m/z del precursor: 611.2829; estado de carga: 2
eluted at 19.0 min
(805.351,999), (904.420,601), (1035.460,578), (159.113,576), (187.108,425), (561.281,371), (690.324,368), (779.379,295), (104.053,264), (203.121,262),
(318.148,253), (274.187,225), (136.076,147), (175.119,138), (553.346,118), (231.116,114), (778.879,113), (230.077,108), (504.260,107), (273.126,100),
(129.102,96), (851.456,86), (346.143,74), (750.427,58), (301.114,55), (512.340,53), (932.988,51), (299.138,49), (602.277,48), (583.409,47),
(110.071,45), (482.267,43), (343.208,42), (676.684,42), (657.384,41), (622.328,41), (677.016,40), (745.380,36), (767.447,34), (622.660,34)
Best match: SVMVDEGPTMR (near certain, 99%)
Modifications: none | Formula: C49H84N14O18S2 | Explained intensity: 72% | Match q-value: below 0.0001 | Source protein: Large ribosomal subunit protein uL22 (rplV, B2UMT4) | Protein positions: 73-83 | Species: Akkermansia muciniphila | Observed mass: 1220.551 Da | Residues whose order the peaks leave open: S1-V2, P8-M10
Identified fragments:
(805.351,999) y7, (904.420,601) y8, (1035.460,578) y9, (159.113,576) a2, (187.108,425) b2, (561.281,371) y5, (690.324,368) y6, (779.379,295) unknown, (104.053,264) imm(M), (203.121,262) internal VM-CO,
(318.148,253) b3, (274.187,225) unknown, (136.076,147) unknown, (175.119,138) y1, (553.346,118) unknown, (231.116,114) internal VM, (778.879,113) unknown, (230.077,108) unknown, (504.260,107) y4, (273.126,100) unknown,
(129.102,96) unknown, (851.456,86) unknown, (346.143,74) internal MVD, (750.427,58) unknown, (301.114,55) unknown, (512.340,53) unknown, (932.988,51) unknown, (299.138,49) unknown, (602.277,48) prec-H2O^2+, (583.409,47) unknown,
(110.071,45) unknown, (482.267,43) unknown, (343.208,42) unknown, (676.684,42) unknown, (657.384,41) unknown, (622.328,41) unknown, (677.016,40) unknown, (745.380,36) unknown, (767.447,34) unknown, (622.660,34) unknown

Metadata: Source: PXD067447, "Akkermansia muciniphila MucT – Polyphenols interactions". The sample was sourced from Akkermansia muciniphila ATCC BAA-835. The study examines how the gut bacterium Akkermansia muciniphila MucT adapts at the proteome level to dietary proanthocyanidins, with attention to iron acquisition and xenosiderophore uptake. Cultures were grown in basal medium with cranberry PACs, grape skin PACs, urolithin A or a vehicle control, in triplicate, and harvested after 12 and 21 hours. Sample conditions: strain: MucT (ATCC BAA-835); material: cells; medium: basal medium; treatment: vehicle control; time: 21 h. Proteins were cut into peptides with trypsin. Fragmentation was carried out by HCD, with Orbitrap Exploris 480 as the instrument.